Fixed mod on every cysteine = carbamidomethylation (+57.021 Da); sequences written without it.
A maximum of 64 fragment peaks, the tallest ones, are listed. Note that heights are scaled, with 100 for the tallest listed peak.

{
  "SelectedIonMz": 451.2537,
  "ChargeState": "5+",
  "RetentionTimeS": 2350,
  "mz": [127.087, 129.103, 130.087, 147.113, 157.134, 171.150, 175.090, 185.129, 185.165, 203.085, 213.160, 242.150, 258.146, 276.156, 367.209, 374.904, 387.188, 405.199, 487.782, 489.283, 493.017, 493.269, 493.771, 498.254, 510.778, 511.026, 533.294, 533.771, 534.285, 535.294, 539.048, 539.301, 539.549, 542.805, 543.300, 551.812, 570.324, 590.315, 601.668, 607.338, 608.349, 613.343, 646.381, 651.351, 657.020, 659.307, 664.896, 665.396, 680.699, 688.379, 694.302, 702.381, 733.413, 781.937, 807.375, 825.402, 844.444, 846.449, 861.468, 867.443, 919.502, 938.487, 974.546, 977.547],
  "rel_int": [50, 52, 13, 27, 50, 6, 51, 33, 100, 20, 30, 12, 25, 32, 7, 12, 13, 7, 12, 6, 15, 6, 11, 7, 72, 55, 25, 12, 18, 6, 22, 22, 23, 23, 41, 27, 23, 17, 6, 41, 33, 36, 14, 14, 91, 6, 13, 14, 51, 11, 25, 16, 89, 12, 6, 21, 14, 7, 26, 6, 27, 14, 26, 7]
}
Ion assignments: 129.10 y1-18, 130.09 y1-17, 147.11 y1, 157.13 internal LA-28, 175.09 internal AM-28, 185.13 internal LA, 185.17 a2, 203.09 internal AM, 213.16 b2, 242.15 internal IQ, 258.15 y2-18, 276.16 y2, 367.21 y6(2+), 387.19 y3-18, 405.20 y3, 487.78 y8(2+), 489.28 y12(3+), 533.29 y4, 542.81 y9-18(2+), 543.30 y9-17(2+), 551.81 y9(2+), 570.32 y14(3+), 608.35 y10(2+), 613.34 y15(3+), 646.38 y5, 657.02 y16(3+), 659.31 b6, 664.90 y11(2+), 665.40 y11(2+) isotope, 680.70 y17(3+), 733.41 y6, 844.44 y7-17, 861.47 y7, 919.50 y15(2+), 974.55 y8
Proposed sequence: VLAMEDKHIIQLQSIKEEK - very strong
Molecular formula: C99H170N26O31S | Calculated mass: 2251.2246 Da | Precursor error: +3.3 ppm | Explained intensity: 66% | From protein: Angiopoietin-2 (ANGPT2, O15123) | Order taken from the database: V1-L2

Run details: Material from Homo sapiens was analysed. Proteins were proteolysed with trypsin. Fragment ions were generated by HCD.